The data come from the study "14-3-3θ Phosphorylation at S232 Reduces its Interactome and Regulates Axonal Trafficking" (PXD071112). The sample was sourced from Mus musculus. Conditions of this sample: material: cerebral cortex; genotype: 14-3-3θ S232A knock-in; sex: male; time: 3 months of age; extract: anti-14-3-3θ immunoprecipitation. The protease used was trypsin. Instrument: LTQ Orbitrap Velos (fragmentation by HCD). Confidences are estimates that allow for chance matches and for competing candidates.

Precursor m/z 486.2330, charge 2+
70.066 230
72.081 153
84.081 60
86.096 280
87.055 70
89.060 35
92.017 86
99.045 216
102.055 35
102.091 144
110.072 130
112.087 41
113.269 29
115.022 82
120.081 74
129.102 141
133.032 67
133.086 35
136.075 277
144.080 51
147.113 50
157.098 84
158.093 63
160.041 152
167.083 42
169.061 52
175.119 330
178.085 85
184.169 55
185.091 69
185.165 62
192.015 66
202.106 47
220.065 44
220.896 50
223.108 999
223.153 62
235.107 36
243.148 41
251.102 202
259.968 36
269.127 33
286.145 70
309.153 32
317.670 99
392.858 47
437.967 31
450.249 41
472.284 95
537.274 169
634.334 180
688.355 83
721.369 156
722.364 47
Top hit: SYSPSFQR
Match probability: 98%
Lower-ranked matches: nothing close
Mods: none
Molecular formula: C43H62N12O14
Mass error: +0.6 ppm
Intensity explained: 54%
From protein: Rho GTPase-activating protein 23 (Arhgap23, Q69ZH9)
Protein positions: 419-426
Species: Mus musculus
Neutral mass: 970.451 Da
Residues whose order the peaks leave open: S1-Y2, F6-Q7
Matched peaks:
m/z 70.066: P immonium
m/z 112.087: R-NH3 immonium
m/z 120.081: F immonium
m/z 136.075: Y immonium
m/z 157.098: int(SP-CO)
m/z 158.093: y1-NH3
m/z 167.083: int(SP-H2O)
m/z 175.119: y1
m/z 185.091: int(SP)
m/z 223.108: a2
m/z 235.107: int(SF)
m/z 251.102: b2
m/z 286.145: y2-NH3
m/z 309.153: y5-NH3^2
m/z 317.670: y5^2
m/z 450.249: y3
m/z 537.274: y4
m/z 634.334: y5
m/z 721.369: y6